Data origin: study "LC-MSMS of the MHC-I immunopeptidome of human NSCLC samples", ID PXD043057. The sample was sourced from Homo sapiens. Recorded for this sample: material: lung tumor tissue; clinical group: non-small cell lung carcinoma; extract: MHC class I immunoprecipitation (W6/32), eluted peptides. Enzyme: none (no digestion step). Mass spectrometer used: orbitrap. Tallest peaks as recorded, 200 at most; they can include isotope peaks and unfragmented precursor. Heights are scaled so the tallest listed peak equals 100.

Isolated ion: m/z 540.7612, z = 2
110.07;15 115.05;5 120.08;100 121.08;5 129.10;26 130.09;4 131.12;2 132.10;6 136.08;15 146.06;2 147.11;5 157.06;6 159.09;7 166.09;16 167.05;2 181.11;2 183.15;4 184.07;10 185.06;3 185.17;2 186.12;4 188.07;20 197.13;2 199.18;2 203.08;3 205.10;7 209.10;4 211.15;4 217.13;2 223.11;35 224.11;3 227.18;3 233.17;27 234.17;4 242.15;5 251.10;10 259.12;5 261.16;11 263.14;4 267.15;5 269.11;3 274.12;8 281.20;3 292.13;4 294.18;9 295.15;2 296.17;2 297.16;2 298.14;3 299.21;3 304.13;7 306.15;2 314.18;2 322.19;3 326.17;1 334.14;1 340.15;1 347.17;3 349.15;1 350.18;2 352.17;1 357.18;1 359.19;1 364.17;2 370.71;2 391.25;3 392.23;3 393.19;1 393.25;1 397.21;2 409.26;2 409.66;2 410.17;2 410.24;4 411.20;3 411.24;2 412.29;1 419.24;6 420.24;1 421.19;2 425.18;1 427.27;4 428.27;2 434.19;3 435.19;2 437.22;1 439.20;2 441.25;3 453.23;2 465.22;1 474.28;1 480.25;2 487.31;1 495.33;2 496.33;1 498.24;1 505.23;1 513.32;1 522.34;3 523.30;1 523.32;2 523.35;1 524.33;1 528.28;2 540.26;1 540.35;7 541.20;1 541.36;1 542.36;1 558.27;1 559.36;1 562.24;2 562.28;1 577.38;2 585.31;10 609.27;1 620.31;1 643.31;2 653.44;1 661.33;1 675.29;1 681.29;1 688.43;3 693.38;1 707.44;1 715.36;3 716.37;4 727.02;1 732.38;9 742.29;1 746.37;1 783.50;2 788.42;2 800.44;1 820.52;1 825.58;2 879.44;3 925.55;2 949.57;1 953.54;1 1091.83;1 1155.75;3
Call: SNFFGSFFK
Match confidence: 0.99
Modified residues: none
Mass error: +0.2 ppm
Intensity explained: 33%
Protein: Solute carrier family 26 member 9 (SLC26A9, Q7LBE3)
Residues: 375-383
Measured neutral mass: 1079.508 Da
Annotation: y1+ (147.11), y2+ (294.18), y3+ (441.25), y4+ (528.28), y5+ (585.31), y6+ (732.38), y7+ (879.44), b3+ (349.15), y1-H2O+ (129.10), y1-NH3+ (130.09), b2-H2O+ (184.07), b2-NH3+ (185.06), internal FGS-H2O (274.12), internal FGS (292.13), internal FFG (352.17), internal FFGS (439.20), immonium F (120.08), immonium F 13C (121.08)